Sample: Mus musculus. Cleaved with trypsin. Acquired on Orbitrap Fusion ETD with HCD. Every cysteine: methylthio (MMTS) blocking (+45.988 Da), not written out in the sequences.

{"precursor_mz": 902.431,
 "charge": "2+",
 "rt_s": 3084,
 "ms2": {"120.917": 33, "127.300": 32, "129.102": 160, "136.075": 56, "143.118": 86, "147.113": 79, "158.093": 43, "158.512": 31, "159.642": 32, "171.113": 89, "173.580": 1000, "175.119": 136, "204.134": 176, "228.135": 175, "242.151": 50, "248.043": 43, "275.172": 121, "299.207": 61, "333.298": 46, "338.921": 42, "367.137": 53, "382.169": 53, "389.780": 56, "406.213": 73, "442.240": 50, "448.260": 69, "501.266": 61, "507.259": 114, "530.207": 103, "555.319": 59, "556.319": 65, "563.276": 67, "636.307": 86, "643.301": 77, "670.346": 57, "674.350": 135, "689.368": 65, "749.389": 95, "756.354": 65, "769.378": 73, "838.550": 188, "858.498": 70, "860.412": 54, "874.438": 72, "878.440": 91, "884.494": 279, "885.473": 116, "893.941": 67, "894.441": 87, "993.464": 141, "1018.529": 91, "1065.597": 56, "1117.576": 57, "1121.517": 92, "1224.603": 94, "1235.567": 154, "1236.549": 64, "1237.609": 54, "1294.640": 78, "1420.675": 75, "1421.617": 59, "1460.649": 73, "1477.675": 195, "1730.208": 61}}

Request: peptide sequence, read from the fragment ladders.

The precursor at m/z 902.431 with charge 2+ has a neutral mass of 1802.847 Da.

y ions in order from the C-terminus, measured from water plus a proton (19.018):
y1 147.113: +128.095 = K
y2 204.134: +57.021 = G
y3 275.172: +71.038 = A
y4 406.213: +131.041 = M
y5 507.259: +101.046 = T
y6 636.307: +129.048 = E
y7 749.389: +113.082 = L/I
y8 878.440: +129.051 = E
y9 993.464: +115.024 = D
y10 1121.517: +128.053 = Q
y11 1235.567: +114.050 = N
y(n) 1477.675: +242.108 = a mass that would fit E + L/I, or N + Q
MH+ minus the last y ion: 326.18 = a gap, left open

b ions: N-terminus first, starting mass one proton (1.007):
b2 171.113: +170.106 = a mass that would fit A + V, or G + L/I
b3 228.135: +57.022 = G

Joining the ladders at b 228.135 and y 1477.675: 99.05 = V

Together the steps give <gap 170.106>GV<gap 242.108>NQDELETMAGK, with each open stretch written as its mass. L is written for L/I.

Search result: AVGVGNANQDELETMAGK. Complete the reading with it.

Gap 170.106 -> AV (170.106)
Gap 242.108 -> GNA (242.102)
The whole peptide comes to 1802.847 Da, against 1802.847 measured.

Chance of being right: 0.99
Peak labels: 129.102 [y1-H2O], 143.118 [a2], 147.113 [y1], 171.113 [b2], 204.134 [y2], 228.135 [b3], 275.172 [y3], 406.213 [y4], 507.259 [y5], 636.307 [y6], 749.389 [y7], 860.412 [y8-H2O], 878.440 [y8], 993.464 [y9], 1121.517 [y10], 1235.567 [y11], 1460.649 [y14-NH3], 1477.675 [y14]